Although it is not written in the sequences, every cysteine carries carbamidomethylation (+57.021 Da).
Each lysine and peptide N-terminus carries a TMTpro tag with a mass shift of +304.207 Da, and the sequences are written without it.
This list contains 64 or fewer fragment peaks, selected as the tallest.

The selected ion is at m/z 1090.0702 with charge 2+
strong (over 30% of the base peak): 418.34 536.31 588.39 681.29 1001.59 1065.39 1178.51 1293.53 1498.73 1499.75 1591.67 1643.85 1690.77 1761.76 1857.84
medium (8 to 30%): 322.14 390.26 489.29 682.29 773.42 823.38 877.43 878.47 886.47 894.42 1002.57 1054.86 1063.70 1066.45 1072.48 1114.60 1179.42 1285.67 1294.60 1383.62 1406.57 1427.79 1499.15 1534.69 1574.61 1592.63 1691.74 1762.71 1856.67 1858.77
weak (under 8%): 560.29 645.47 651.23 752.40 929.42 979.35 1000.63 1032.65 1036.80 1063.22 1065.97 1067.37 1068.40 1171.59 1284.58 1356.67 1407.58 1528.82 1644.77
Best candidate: IAVGQIDIGNAATDMTER (confidence 0.99)
Modifications: only the fixed ones; Chemical formula: C85[13C]7H156N24[15N]2O32S; Precursor error: -0.8 ppm; Bonds covered: 14 of 17; Source protein: Putative oxidoreductase (KY5_2289, A0A291Q748); Residues: 185-202; Protein's organism: Streptomyces formicae
Matched peaks:
y4: 536.31
y5: 651.23
y6: 752.40
y7: 823.38
y8: 894.42
y10: 1065.39
y11: 1178.51
y12: 1293.53
y13: 1406.57
y14: 1534.69
y15: 1591.67
y16: 1690.77
y17: 1761.76
b1: 418.34
b2: 489.29
b3: 588.39
b4: 645.47
b5: 773.42
b6: 886.47
b7: 1001.59
b8: 1114.60
b9: 1171.59
b10: 1285.67
b11: 1356.67
b12: 1427.79
b13: 1528.82
b14: 1643.85
y15-NH3: 1574.61
b16-H2O: 1857.84
a1: 390.26
a3: 560.29
b7 13C: 1002.57
y11 13C: 1179.42
y12 13C: 1294.60
y13 13C: 1407.58
y15 13C: 1592.63
b14 13C: 1644.77
y16 13C: 1691.74
y17 13C: 1762.71
b16-H2O 13C: 1858.77

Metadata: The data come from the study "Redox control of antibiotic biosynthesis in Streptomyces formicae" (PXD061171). The sample derives from Streptomyces formicae. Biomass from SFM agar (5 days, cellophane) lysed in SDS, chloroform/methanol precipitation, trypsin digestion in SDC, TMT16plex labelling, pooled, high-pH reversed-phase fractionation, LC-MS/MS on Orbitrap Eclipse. Conditions of this sample: material: whole-cell biomass; medium: SFM agar; time: 5 days growth. enzyme=trypsin. Instrument and fragmentation method: Orbitrap Eclipse, CID. Low-resolution MS/MS; allow 0.5 m/z on fragment masses.